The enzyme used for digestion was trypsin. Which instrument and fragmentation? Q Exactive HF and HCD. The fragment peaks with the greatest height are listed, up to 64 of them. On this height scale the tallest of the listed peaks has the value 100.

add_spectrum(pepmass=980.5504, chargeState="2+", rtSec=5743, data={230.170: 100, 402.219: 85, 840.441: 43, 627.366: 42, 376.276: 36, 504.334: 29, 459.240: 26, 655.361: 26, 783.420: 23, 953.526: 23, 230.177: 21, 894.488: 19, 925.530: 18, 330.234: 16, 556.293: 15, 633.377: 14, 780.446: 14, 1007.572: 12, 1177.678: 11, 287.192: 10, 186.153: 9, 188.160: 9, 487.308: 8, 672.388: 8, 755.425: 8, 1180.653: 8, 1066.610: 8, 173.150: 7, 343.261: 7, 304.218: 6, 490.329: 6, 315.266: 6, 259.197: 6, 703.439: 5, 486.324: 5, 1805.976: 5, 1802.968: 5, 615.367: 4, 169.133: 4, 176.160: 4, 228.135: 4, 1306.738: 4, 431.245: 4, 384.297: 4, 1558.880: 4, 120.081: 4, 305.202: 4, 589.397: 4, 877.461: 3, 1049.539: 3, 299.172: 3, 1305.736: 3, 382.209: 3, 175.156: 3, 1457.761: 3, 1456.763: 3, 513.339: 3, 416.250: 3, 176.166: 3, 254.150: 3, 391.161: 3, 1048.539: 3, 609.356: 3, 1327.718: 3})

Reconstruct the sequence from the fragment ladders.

From precursor m/z 980.5504 and charge 2+, the neutral mass comes to 1959.086 Da.

Starting from water plus a proton (19.018), the y series reads from the C-terminus:
y1 376.276: +357.258 = K(+229.16)
y2 504.334: +128.058 = Q
y3 633.377: +129.043 = E
y4 780.446: +147.069 = F
y5 894.488: +114.042 = N
y6 1007.572: +113.084 = L/I
y8 1177.678: +170.106 = a gap (could be A + V, or G + L/I, in either order)
y9 1305.736: +128.058 = Q
y ion 1558.880: +253.144 = a gap (could be P + R, in either order)
The whole peptide (MH+) lies 401.21 above the last y ion, matching a gap (could be D + G, after taking off the terminal +229.16, in either order)

b series, N-terminal end first, starting from the mass of a proton (1.007):
b1 287.192: +286.185 = G with the terminal +229.16
b2 402.219: +115.027 = D
b3 459.240: +57.021 = G
b4 556.293: +97.053 = P
b5 655.361: +99.068 = V
b6 783.420: +128.059 = Q
b7 840.441: +57.021 = G
b8 953.526: +113.085 = L/I
b9 1066.610: +113.084 = L/I
b10 1180.653: +114.043 = N
b11 1327.718: +147.065 = F
b12 1456.763: +129.045 = E
Interval from the last b ion to the full peptide (MH+ less H2O): 485.32 = a gap (could be K(+229.16) + Q, in either order)

[TMT6plex]-GDGPVQGIINFEQK[TMT6plex], calculated mass 1959.083 Da, is the peptide that was matched. Caveat: nothing in these steps tells L from I.

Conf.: 99%
Identified fragments: 120.08 = imm. F, 228.14 = internal-VQ, 230.17 = cleaved tag, 254.15 = internal-GPV, 259.20 = a1, 287.19 = b1, 299.17 = internal-QGI, 376.28 = y1, 382.21 = internal-GPVQ, 391.16 = internal-NFE, 402.22 = b2, 431.25 = a3, 459.24 = b3, 486.32 = y2-H2O, 487.31 = y2-NH3, 504.33 = y2, 556.29 = b4, 615.37 = y3-H2O, 627.37 = a5, 633.38 = y3, 655.36 = b5, 755.43 = a6, 780.45 = y4, 783.42 = b6, 840.44 = b7, 877.46 = y5-NH3, 894.49 = y5, 925.53 = a8, 953.53 = b8, 1007.57 = y6, 1066.61 = b9, 1177.68 = y8, 1180.65 = b10, 1305.74 = y9, 1306.74 = y9 M+1, 1327.72 = b11, 1456.76 = b12, 1457.76 = b12 M+1, 1558.88 = y12